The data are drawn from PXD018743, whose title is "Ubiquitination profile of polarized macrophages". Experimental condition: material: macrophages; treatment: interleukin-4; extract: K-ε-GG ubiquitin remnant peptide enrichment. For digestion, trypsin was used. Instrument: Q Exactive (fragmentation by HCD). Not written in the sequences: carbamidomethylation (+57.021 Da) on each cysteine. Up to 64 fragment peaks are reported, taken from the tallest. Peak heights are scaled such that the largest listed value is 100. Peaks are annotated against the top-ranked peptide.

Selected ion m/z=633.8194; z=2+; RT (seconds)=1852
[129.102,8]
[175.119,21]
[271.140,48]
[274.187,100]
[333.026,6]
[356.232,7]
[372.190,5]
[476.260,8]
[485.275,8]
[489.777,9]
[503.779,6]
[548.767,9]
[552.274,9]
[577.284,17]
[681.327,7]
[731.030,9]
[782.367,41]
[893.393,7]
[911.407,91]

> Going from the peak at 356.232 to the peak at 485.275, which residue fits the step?
The match is glutamate (E): gap 129.043, residue mass 129.043.

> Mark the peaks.
175.119 y1 +R
274.187 y2 +V
552.274 y4 +YD
681.327 y5 +E
782.367 y6 +T
911.407 y7 +E
577.284 y8^2+ +K[+114.0429]
356.232 b2 +LK[+114.0429]
485.275 b3 +E
372.190 y3-NH3
893.393 y7-H2O

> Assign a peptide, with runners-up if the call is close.
LK[+114.0429]ETEYDVR - confident, 99%

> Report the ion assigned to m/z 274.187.
It is y2 at m/z 274.187: the last 2 residues (VR), charge 1+.